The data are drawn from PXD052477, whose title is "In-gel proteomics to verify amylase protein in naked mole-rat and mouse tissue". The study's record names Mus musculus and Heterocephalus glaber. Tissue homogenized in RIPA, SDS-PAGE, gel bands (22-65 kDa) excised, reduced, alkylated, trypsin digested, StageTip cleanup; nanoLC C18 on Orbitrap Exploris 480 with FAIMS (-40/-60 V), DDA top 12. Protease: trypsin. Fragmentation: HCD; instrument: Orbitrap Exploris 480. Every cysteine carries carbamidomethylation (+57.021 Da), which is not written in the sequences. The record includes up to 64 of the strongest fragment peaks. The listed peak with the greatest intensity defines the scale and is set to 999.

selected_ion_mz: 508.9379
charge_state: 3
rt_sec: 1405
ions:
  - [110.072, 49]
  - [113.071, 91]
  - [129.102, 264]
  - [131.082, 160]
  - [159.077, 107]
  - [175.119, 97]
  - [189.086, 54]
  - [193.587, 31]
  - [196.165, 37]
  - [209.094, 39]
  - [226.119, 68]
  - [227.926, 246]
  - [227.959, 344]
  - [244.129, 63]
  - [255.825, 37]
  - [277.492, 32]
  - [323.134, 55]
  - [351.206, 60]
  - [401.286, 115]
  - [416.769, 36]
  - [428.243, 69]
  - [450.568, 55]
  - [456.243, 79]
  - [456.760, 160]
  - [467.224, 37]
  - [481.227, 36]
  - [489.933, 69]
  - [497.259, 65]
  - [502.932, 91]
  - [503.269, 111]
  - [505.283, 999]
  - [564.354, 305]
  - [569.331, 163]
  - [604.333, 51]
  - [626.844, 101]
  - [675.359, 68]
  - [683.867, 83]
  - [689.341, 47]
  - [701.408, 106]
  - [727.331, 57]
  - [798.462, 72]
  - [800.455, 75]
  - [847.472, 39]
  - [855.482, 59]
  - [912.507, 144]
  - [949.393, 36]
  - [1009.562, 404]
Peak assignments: 175.119 (y1 +R) | 401.286 (y3 +IL) | 564.354 (y4 +Y) | 701.408 (y5 +H) | 351.206 (y5²⁺) | 798.462 (y6 +P) | 855.482 (y7 +G) | 428.243 (y7²⁺) | 912.507 (y8 +G) | 456.760 (y8²⁺) | 1009.562 (y9 +P) | 505.283 (y9²⁺) | 569.331 (y10²⁺ +K) | 626.844 (y11²⁺ +D) | 683.867 (y12²⁺ +N) | 456.243 (y12³⁺) | 159.077 (b2 +GT) | 727.331 (b8) | 481.227 (b10²⁺ +PH) | 675.359 (y12-NH3²⁺) | 131.082 (a2) | 502.932 (prec-H2O³⁺) | 503.269 (prec-NH3³⁺) | 244.129 (DK internal) | 110.072 (immonium H)
Call: GTNDKPGGPHYILR [99%]
Mods: none
Molecular formula: C67H105N21O20
Calculated mass: 1523.7845 Da
Specificity: one end was not made by the enzyme